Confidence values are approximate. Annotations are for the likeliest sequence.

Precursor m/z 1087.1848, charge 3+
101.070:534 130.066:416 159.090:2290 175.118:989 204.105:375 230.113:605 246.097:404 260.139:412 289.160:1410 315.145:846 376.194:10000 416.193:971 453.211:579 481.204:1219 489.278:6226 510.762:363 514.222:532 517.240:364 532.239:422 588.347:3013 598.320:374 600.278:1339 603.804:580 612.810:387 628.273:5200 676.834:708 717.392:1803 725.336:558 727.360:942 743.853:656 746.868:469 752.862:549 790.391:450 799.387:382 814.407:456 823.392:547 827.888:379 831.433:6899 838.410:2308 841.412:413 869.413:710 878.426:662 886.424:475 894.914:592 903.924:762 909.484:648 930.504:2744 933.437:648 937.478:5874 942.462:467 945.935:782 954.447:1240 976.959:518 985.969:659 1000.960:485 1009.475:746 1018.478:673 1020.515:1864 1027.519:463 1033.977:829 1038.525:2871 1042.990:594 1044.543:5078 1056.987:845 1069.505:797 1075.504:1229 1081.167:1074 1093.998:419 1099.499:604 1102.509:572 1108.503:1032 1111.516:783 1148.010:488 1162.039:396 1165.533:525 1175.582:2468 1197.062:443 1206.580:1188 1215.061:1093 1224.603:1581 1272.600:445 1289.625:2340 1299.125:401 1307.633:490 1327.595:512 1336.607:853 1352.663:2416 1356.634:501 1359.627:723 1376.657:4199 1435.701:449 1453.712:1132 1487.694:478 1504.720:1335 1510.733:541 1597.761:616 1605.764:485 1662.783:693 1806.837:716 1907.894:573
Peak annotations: y1 175.118, y2 289.160, y3 376.194, y4 489.278, y5 588.347, y6 717.392, y7 831.433, y8 930.504, y9 1044.543, y10 1175.582, y11 1289.625, y12 1376.657, y13 1504.720, y13++ 752.862, y14 1605.764, y15 1662.783, y17 1806.837, y17++ 903.924, y18 1907.894, y18++ 954.447, y19++ 1018.478, y20++ 1111.516, y21++ 1162.039, b4 481.204, b5 628.273, b7 838.410, b8 937.478, b9 1038.525, b10 1224.603, b10++ 612.810, b11 1352.663, b11++ 676.834, b12 1453.712, b12++ 727.360, b13 1510.733, b14 1597.761, b14++ 799.387, b16++ 878.426, b18++ 985.969, b19++ 1042.990, b20++ 1108.503, b21++ 1165.533, b22++ 1215.061, b24++ 1336.607, y7-NH3 814.407, y9-NH3 1027.519, y11-NH3 1272.600, y12-NH3 1359.627, y13-NH3 1487.694, y13-H2O++ 743.853, y15-NH3++ 823.392, y17-H2O++ 894.914, y18-NH3++ 945.935, y19-H2O++ 1009.475, y20-H2O++ 1102.509, y24-H2O++ 1307.633, b9-H2O 1020.515, b9-H2O++ 510.762, b10-H2O++ 603.804, b12-H2O 1435.701, b13-H2O++ 746.868, b16-H2O++ 869.413, b17-H2O++ 933.437, b18-H2O++ 976.959, b19-H2O++ 1033.977, b20-H2O++ 1099.499, b24-H2O++ 1327.595, a4 453.211, a5 600.278, a8 909.484, int QT 230.113, int WQ 315.145, int TWQ 416.193, int TWQT 517.240, imm Q 101.070, imm W 159.090
Peptide call: LDDHFPLVTWQTGSGTQSNMNVNEVISNR
Estimated probability: 99%
Modified residues: none
Formula: C139H215N41O48S
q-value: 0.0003
From protein: fumarate hydratase (HPBE_LOCUS767, A0A183F3M4)
Location: 102-130
Species: Heligmosomoides polygyrus
Order taken from the database: L1-H4, P6-L7

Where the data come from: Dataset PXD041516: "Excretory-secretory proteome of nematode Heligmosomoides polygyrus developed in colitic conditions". Sampled organism(s): Heligmosomoides polygyrus bakeri. Sample details: material: excretory-secretory products; time: L4 stage (6 days post infection). The protease used was trypsin. The experiment used LTQ Orbitrap Elite as its mass spectrometer.